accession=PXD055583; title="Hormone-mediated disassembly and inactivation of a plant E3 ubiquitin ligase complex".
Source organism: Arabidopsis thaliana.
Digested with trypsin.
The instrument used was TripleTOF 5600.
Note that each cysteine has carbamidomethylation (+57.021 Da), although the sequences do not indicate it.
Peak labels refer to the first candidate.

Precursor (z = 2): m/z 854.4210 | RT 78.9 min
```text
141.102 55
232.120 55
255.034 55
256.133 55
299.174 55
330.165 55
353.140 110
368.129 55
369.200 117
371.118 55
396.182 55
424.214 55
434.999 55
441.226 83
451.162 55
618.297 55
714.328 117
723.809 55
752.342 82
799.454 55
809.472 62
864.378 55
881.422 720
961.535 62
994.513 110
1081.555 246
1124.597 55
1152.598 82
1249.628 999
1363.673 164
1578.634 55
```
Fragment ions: 714.328 b8 | 881.422 y8 | 994.513 y9 | 1081.555 y10 | 1152.598 y11 | 1249.628 y12 | 1363.673 y13
Matches:
1. GSSLNPASLPFYANGGR (0.90)
Formula: C75H114N22O24; Precursor error: -6.0 ppm; Share of listed intensity explained: 62%; Backbone bonds with an ion: 6 of 16; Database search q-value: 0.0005; Order taken from the database: G1-L4, P10-R17